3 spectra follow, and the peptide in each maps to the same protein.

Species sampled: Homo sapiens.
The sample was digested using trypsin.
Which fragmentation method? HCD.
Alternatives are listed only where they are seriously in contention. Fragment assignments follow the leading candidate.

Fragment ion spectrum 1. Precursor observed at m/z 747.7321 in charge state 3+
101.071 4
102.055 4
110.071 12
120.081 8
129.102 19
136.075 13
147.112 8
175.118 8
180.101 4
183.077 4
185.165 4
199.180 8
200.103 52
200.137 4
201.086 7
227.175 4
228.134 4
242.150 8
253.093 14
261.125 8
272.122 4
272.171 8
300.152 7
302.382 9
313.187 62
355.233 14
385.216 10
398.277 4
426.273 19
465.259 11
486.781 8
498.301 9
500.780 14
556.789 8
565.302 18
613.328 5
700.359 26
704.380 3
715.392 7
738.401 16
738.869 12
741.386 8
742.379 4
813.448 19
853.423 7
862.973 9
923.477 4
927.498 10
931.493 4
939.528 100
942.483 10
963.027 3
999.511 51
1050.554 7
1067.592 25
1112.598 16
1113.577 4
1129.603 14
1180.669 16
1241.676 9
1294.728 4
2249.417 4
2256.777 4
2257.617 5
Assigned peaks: y(1) +K 147.112 | y(3) +HT 385.216 | y(4) +I 498.301 | y(5) +D 613.328 | y(6) +S 700.359 | y(7) +I 813.448 | y(8) +E 942.483 | y(9) +G 999.511 | y(10) +L 1112.598 | b(2) +LM[+15.9949] 261.125 | b(8)(2+) 465.259 | b(9)(2+) +A 500.780 | b(10) +E 1129.603 | b(10)(2+) 565.302 | y(1)-18 129.102 | b(10)-17(2+) 556.789 | internal EAA 272.122 | internal ELG 300.152 | immonium E 102.055 | immonium H 110.071
Sequences that fit:
  LM[+15.9949]KINLEAAELGEISDIHTK, probability 0.99

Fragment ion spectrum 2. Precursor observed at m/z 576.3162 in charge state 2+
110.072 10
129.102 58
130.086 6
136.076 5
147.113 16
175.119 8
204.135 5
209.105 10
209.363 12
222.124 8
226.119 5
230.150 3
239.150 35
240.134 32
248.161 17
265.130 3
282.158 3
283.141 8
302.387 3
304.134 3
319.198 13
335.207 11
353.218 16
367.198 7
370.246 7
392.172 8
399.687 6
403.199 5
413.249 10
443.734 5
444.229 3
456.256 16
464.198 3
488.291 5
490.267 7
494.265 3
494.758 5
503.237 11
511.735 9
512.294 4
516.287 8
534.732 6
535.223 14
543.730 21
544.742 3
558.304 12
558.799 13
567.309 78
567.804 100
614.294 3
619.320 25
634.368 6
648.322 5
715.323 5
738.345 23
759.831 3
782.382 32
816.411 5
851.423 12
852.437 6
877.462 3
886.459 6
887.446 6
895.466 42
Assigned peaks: y(1) +K 147.113 | y(2) +T 248.161 | y(3) +A 319.198 | y(4) +H 456.256 | y(5) +Y 619.320 | y(6) +Y 782.382 | y(7) +L 895.466 | b(3) +QKL 370.246 | y(1)-18 129.102 | y(1)-17 130.086 | y(2)-18 230.150 | y(7)-18 877.462 | b(2)-18 239.150 | b(2)-17 240.134 | b(3)-17 353.218 | b(4)-17 516.287 | b(6)-17 816.411 | b(7)-18 886.459 | b(7)-17 887.446 | b(7)-18(2+) 443.734 | b(7)-17(2+) 444.229 | parent-18(2+) 567.309 | parent-17(2+) 567.804 | internal HA 209.105 | immonium H 110.072 | immonium Y 136.076
Sequences that fit:
  QKLYYHATK, probability 0.99

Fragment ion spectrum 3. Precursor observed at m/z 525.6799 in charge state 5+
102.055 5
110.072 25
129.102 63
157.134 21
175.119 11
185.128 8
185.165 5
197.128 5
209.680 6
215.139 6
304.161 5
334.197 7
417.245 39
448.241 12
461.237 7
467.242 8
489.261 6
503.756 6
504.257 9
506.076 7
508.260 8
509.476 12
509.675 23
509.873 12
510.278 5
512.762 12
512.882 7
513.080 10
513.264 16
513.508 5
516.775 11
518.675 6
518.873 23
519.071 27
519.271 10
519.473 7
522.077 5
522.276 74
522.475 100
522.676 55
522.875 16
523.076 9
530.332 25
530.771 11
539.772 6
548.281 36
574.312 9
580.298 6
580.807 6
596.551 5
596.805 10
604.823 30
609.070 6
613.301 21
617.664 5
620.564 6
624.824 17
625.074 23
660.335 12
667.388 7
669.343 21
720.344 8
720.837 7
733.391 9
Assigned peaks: y(1) +R 175.119 | y(2) +E 304.161 | y(3) +L 417.245 | y(4) +I 530.332 | y(5) +H 667.388 | y(5)(2+) 334.197 | y(7)(2+) +NN 448.241 | y(8)(2+) +E 512.762 | y(9)(2+) +A 548.281 | y(10)(2+) +L 604.823 | y(11)(2+) +E 669.343 | y(12)(2+) +K 733.391 | y(12)(3+) 489.261 | y(15)(3+) +GVV 574.312 | b(9)(2+) 530.771 | b(10)(2+) +V 580.298 | y(8)-18(2+) 503.756 | y(9)-17(2+) 539.772 | y(11)-18(2+) 660.335 | parent-64(5+) 512.882 | parent-18(5+) 522.077 | parent-17(5+) 522.276 | immonium E 102.055 | immonium H 110.072 | parent-64(5+) 13C 513.080 | parent-17(5+) 13C 522.475 | parent-17(5+) 13C2 522.676 | parent-17(5+) 13C3 522.875
Sequences that fit:
  KLKEEM[+15.9949]EGVVKELAENNHILER, probability 0.99

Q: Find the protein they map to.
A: Serine/threonine-protein kinase TBK1 (TBK1, Q9UHD2).

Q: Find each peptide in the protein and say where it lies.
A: LMKINLEAAELGEISDIHTK (485-504), QKLYYHATK (588-596), KLKEEMEGVVKELAENNHILER (692-713).

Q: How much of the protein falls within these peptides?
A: Coverage = 51/729 residues = 7%.